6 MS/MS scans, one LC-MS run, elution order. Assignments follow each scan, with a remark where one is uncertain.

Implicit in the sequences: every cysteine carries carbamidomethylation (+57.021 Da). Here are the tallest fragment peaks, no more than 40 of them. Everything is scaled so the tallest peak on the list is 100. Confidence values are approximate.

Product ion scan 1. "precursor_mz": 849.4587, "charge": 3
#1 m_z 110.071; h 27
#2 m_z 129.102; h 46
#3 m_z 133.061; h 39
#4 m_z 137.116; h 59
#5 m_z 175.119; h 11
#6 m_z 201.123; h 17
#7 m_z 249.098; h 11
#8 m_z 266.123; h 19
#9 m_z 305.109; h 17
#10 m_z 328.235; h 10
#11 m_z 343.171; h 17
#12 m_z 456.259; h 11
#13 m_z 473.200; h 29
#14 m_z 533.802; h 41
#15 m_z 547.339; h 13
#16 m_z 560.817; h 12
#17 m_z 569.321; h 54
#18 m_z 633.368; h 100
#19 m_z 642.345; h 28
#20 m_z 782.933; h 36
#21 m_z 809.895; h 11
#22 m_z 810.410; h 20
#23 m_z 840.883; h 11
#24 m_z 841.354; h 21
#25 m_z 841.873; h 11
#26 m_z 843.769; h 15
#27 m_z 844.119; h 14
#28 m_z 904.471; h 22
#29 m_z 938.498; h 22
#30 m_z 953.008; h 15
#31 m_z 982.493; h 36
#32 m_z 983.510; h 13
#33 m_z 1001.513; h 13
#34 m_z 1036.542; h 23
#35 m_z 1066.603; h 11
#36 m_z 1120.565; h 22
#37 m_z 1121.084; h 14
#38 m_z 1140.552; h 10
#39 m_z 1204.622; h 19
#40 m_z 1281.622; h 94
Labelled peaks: 175.119 = y1; 328.235 = internal AKK; 343.171 = b3; 456.259 = y4; 533.802 = b10^2; 569.321 = b11^2; 633.368 = b12^2; 782.933 = b15^2; 810.410 = b8; 843.769 = p-NH3^3; 938.498 = b9; 953.008 = b18^2; 982.493 = y9; 1066.603 = b10; 1281.622 = y12
Possible peptides:
* RADEVAPAKKAKPAMPQDSVPSPR | 90%
Cleavages seen: 10 of 23
Protein's organism: Homo sapiens
Order not fixed by the main ion series: R1-D3, E4-A8, P13-M15, P16-D18, S19-V20, P21-P23

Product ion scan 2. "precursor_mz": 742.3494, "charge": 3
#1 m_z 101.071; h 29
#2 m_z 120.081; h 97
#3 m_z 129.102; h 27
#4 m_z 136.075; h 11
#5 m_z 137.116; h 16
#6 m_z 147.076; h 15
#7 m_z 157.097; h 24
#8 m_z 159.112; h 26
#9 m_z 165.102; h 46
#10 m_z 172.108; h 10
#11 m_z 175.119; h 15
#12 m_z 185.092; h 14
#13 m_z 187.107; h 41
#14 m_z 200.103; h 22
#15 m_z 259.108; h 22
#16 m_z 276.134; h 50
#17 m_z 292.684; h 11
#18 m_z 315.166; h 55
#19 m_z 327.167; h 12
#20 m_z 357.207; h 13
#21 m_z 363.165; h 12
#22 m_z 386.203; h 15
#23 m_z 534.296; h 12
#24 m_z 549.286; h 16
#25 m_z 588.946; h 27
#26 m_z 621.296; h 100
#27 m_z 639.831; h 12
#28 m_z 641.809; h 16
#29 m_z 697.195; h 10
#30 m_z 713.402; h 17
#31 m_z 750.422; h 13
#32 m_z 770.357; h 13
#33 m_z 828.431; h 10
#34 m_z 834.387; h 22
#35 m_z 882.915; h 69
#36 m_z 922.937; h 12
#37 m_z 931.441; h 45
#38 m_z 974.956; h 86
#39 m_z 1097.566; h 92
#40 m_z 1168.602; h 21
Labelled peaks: 101.071 = Q immonium; 120.081 = F immonium; 157.097 = internal SP-CO; 175.119 = y1; 185.092 = internal SP; 200.103 = internal GAA; 259.108 = b2-NH3; 276.134 = b2; 292.684 = y5^2; 357.207 = y6^2; 363.165 = b3; 621.296 = y20^3; 641.809 = y13^2; 713.402 = y6; 770.357 = y16^2; 828.431 = y7; 834.387 = y18^2; 882.915 = y19^2; 931.441 = y20^2; 974.956 = y21^2
Possible peptides:
* FQSPPGAAGEGPGGADDEGPVRR via the M+1 peak | 90%
Cleavages seen: 10 of 22
Protein's organism: Homo sapiens
Order not fixed by the main ion series: F1-Q2, G6-A7, A8-E10, G11-D16, G19-R22

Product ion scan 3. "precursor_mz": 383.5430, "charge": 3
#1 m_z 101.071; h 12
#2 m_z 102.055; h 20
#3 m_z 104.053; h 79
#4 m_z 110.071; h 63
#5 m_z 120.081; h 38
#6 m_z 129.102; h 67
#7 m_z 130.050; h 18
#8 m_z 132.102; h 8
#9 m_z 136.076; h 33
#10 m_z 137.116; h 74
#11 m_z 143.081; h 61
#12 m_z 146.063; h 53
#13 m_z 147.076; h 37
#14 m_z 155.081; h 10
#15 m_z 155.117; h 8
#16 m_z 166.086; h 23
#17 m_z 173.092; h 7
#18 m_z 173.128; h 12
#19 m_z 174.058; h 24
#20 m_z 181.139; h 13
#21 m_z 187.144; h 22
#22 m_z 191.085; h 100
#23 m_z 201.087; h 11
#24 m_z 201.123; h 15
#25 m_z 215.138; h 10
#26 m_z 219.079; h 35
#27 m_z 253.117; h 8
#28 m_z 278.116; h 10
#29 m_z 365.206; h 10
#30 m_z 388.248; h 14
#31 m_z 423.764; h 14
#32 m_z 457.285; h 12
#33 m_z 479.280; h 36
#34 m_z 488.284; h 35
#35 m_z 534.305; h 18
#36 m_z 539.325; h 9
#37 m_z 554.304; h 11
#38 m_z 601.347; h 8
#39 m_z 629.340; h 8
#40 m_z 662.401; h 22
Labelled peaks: 101.071 = Q immonium; 102.055 = E immonium; 104.053 = M immonium; 130.050 = y1-NH3; 146.063 = a1; 147.076 = y1; 174.058 = b1; 278.116 = y2; 388.248 = y6^2; 423.764 = y7^2; 479.280 = y8-H2O^2; 488.284 = y8^2; 534.305 = y4; 662.401 = y5
Possible peptides:
* [+42.0106]-MEAIKKKMQ | 99%
Cleavages seen: 7 of 8
Protein's organism: Homo sapiens
Order not fixed by the main ion series: none

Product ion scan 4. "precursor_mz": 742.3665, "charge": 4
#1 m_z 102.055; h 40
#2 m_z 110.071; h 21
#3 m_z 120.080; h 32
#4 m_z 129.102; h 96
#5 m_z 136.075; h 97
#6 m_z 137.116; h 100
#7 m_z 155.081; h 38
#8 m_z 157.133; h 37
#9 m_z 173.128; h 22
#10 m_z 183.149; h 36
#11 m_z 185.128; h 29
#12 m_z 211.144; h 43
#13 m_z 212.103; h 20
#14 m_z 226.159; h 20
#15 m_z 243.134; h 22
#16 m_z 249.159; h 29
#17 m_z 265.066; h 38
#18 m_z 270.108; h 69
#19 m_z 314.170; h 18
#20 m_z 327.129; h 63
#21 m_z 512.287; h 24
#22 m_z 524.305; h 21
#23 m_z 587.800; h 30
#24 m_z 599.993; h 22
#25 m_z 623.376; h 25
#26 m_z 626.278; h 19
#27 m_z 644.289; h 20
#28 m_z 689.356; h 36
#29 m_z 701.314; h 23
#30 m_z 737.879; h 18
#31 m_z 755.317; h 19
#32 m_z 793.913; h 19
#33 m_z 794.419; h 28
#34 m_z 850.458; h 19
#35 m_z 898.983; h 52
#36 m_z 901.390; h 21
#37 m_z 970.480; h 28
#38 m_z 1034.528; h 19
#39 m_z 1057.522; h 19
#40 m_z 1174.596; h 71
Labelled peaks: 102.055 = a1; 212.103 = internal GPG; 270.108 = internal PGD; 314.170 = internal LEA; 327.129 = internal GPGD; 524.305 = internal PLLEA; 587.800 = y11^2; 623.376 = internal PLLEAV; 626.278 = b6-H2O; 644.289 = b6; 689.356 = y20^3; 755.317 = b7-H2O; 793.913 = y15^2; 794.419 = y15^2+i; 850.458 = y16^2; 898.983 = y17^2; 901.390 = b9; 1174.596 = y11
Possible peptides:
* EAKEGEEAGPGDPLLEAVPKTGDEKDVSV | 60%
* another sequence or form | 40%

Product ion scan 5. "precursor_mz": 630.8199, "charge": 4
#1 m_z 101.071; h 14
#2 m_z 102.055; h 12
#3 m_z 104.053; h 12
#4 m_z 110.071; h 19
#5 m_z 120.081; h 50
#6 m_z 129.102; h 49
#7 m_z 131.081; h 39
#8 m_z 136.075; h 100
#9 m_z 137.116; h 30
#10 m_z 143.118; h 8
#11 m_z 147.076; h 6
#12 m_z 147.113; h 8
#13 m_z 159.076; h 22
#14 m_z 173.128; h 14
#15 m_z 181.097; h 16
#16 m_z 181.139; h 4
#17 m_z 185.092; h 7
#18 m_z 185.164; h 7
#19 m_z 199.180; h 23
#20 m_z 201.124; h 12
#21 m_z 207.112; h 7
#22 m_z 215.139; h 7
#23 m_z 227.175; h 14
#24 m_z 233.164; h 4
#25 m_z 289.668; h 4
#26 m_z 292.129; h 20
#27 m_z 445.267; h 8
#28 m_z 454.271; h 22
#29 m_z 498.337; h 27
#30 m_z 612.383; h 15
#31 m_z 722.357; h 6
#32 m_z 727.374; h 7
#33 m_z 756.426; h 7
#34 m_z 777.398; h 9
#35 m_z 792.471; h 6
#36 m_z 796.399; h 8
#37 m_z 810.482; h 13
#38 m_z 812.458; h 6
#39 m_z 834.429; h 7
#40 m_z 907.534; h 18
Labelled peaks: 101.071 = Q immonium; 102.055 = E immonium; 104.053 = M immonium; 131.081 = a2; 136.075 = Y immonium; 159.076 = b2; 173.128 = internal IS-CO; 201.124 = internal IS; 292.129 = internal YQ; 445.267 = y8-H2O^2; 454.271 = y8^2; 498.337 = y4; 612.383 = y5; 792.471 = y7-H2O; 810.482 = y7; 812.458 = y14^2; 907.534 = y8
Possible peptides:
* SAYQEAMDISKKEMPPTNPIRL via the M+1 peak | 90%
Cleavages seen: 6 of 21
Protein's organism: Homo sapiens
Order not fixed by the main ion series: S1-A2, Y3-D8, I9-M14, P16-T17, P19-L22

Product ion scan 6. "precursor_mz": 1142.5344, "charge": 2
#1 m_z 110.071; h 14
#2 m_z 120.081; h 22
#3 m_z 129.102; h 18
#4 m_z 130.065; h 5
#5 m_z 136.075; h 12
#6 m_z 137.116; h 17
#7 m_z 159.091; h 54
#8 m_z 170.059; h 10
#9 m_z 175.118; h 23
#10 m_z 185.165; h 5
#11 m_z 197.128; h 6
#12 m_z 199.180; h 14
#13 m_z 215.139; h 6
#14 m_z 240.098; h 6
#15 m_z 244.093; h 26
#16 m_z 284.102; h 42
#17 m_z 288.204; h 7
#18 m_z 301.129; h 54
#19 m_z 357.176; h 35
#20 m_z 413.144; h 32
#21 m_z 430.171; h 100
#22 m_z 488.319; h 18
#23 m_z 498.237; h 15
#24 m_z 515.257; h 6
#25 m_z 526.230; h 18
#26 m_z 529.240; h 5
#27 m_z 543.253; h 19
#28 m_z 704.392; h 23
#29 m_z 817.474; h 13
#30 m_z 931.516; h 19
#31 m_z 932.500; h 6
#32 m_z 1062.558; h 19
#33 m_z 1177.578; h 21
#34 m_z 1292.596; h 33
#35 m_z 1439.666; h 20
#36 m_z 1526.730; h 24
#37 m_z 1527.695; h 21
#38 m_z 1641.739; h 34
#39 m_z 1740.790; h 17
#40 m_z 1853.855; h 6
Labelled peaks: 120.081 = F immonium; 159.091 = W immonium; 175.118 = y1; 244.093 = internal NE; 284.102 = b2-NH3; 288.204 = y2; 301.129 = b2; 357.176 = internal NEI; 413.144 = b3-NH3; 430.171 = b3; 488.319 = y4; 515.257 = a4; 526.230 = b4-NH3; 543.253 = b4; 704.392 = y6; 817.474 = y7; 931.516 = y8; 1062.558 = y9; 1177.578 = y10; 1292.596 = y11; 1439.666 = y12; 1526.730 = y13; 1641.739 = y14; 1740.790 = y15
Possible peptides:
* WNEIVDSFDDMNLSESLLR via the M+1 peak | 90%
Cleavages seen: 15 of 18
Protein's organism: Homo sapiens
Order not fixed by the main ion series: W1-N2, S14-E15, S16-L17

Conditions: Organism of origin: Homo sapiens. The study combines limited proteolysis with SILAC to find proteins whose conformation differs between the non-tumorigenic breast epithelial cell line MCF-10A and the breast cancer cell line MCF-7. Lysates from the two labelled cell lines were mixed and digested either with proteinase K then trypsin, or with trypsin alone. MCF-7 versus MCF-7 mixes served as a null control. Recorded for this sample: material: cell lysate; method: SILAC, Q Exactive; silac pair: MCF-10A vs MCF-7. Tandem mass spectra were obtained by HCD.